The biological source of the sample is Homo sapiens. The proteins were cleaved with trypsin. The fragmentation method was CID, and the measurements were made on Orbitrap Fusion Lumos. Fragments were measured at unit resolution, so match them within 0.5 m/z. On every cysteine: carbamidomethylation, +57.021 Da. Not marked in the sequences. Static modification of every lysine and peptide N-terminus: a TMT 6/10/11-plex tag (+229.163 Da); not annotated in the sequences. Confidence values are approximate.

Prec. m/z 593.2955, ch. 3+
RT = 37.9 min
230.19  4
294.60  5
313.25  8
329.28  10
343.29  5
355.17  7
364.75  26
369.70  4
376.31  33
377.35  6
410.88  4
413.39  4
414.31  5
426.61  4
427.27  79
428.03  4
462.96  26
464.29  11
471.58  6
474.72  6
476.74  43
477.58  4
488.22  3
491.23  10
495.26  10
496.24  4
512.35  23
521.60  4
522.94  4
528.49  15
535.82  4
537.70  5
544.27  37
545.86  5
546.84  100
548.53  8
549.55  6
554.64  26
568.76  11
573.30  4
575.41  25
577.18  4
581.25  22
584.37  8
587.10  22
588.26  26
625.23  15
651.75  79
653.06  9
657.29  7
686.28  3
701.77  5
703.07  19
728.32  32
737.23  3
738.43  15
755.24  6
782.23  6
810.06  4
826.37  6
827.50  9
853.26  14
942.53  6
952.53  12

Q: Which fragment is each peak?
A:
376.31: y1 +K
491.23: y2 +D
588.26: y3 +P
755.24: y4 +S[+79.9663]
826.37: y5 +A
577.18: y8(2+) +LDV
488.22: b2 +EE
625.23: b3 +H
738.43: b4 +L
853.26: b5 +D
427.27: b5(2+)
952.53: b6 +V
476.74: b6(2+)
512.35: b7(2+) +A
657.29: y4-H3PO4
737.23: y4-H2O
329.28: y4-H3PO4(2+)
728.32: y5-H3PO4
364.75: y5-H3PO4(2+)
827.50: y6-H3PO4
942.53: y7-H3PO4
528.49: y8-H3PO4(2+)
546.84: b8-H3PO4(2+)
653.06: b10-H3PO4(2+)
377.35: y1 isotope

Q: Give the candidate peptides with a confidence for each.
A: EEHLDVAS[+79.9663]PDK
Match confidence: firm

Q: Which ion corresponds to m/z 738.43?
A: The m/z 738.43 peak is b4, meaning the first 4 residues (EEHL), charge 1+.